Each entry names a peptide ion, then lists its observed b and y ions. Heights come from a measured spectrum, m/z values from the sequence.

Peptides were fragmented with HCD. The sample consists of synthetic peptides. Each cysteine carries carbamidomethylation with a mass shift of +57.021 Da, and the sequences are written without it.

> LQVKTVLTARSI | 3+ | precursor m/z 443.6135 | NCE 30
132.102;0.080 y1
219.134;0.030 y2
242.150;0.350 b2
274.164;0.030 y5²⁺
330.706;0.030 y6²⁺
341.218;0.060 b3
375.235;0.050 y3
446.272;0.290 y4
469.313;0.020 b4
494.811;0.120 y9²⁺
544.345;0.100 y10²⁺
547.320;1.000 y5
570.361;0.090 b5
599.369;0.150 b11²⁺
608.375;0.050 y11²⁺
660.404;0.350 y6
669.429;0.120 b6
759.472;0.110 y7
782.513;0.020 b7
860.520;0.190 y8
988.615;0.040 y9

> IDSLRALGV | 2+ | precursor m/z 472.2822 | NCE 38
118.086;0.170 y1
175.108;0.230 y2
229.118;0.270 b2
288.192;0.060 y3
316.150;0.050 b3
358.227;0.010 y7²⁺
359.229;0.010 y4
515.330;0.120 y5
585.336;0.130 b5
656.373;0.130 b6
715.446;1.000 y7
769.457;0.050 b7
826.478;0.050 b8
830.473;0.950 y8

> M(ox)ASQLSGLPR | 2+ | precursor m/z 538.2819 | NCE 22
175.119;0.040 y1
219.080;1.000 b2
272.172;0.870 y2
306.112;0.200 b3
385.256;0.080 y3
385.730;0.020 y7²⁺
429.246;0.090 y8²⁺
434.170;0.250 b4
442.277;0.440 y4
547.254;0.410 b5
634.286;0.110 b6
642.393;0.610 y6
691.308;0.040 b7
770.452;0.460 y7
804.392;0.340 b8
857.484;0.980 y8
901.445;0.010 b9
928.521;0.130 y9

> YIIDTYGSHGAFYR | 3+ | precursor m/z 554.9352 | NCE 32
175.119;0.110 y1
277.155;0.400 b2
338.182;0.060 y2
375.688;0.200 y6²⁺
419.204;0.090 y7²⁺
447.714;0.270 y8²⁺
485.251;0.080 y3
529.246;0.440 y9²⁺
556.288;0.090 y4
579.770;0.620 y10²⁺
613.309;0.520 y5
637.283;0.780 y11²⁺
693.826;1.000 y12²⁺
750.368;0.390 y6
837.400;0.200 y7
894.422;0.660 y8
1057.485;0.230 y9
1158.533;0.110 y10
1273.560;0.100 y11

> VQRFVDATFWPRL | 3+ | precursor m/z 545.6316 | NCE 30
132.102;0.088 y1
193.132;0.038 y3²⁺
228.134;0.038 b2
286.171;0.050 y4²⁺
288.203;0.038 y2
359.705;0.050 y5²⁺
373.203;0.125 b6²⁺
384.235;0.050 b3
385.256;1.000 y3
408.722;0.038 b7²⁺
445.748;0.025 y7²⁺
459.246;0.062 b8²⁺
531.304;0.088 b4
571.335;0.925 y4
625.819;0.025 b10²⁺
626.330;0.025 y10²⁺
630.372;0.088 b5
704.380;0.062 y11²⁺
718.404;0.675 y5
745.399;0.325 b6
768.410;0.088 y12²⁺
816.436;0.262 b7
819.451;0.188 y6
890.488;0.075 y7
917.484;0.225 b8
1005.515;0.062 y8
1064.552;0.162 b9